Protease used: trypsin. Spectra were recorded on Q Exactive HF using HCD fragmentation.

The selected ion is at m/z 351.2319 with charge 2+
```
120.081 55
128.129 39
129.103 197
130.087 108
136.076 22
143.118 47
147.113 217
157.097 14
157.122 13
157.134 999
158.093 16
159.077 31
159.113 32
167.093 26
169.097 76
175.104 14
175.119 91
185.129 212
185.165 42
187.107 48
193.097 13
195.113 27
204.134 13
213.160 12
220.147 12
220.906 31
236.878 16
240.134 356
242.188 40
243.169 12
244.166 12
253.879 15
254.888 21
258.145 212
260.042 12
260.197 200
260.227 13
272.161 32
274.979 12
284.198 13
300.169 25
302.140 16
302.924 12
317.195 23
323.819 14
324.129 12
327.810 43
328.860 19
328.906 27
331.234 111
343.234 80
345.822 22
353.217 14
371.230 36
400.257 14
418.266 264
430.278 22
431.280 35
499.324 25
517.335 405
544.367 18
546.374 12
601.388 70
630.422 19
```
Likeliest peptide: AIVSALK - 98%
Modifications: none; Calculated mass: 700.4483 Da; Error: +1.3 ppm; Matched intensity: 81%; Neutral mass: 700.449 Da; Residues the ladder does not order: none
Matched peaks:
mz,ion
129.103,y1-H2O
130.087,y1-NH3
147.113,y1
157.134,a2
159.077,internal-SA
159.113,internal-VS-CO
169.097,internal-VS-H2O
185.129,b2
185.165,internal-IV-CO
187.107,internal-VS
213.160,internal-IV
240.134,internal-VSA-H2O
242.188,y2-H2O
243.169,y2-NH3
258.145,internal-VSA
260.197,y2
272.161,internal-SAL
284.198,b3
331.234,y3
343.234,a4
353.217,b4-H2O
371.230,b4
400.257,y4-H2O
418.266,y4
499.324,y5-H2O
517.335,y5
630.422,y6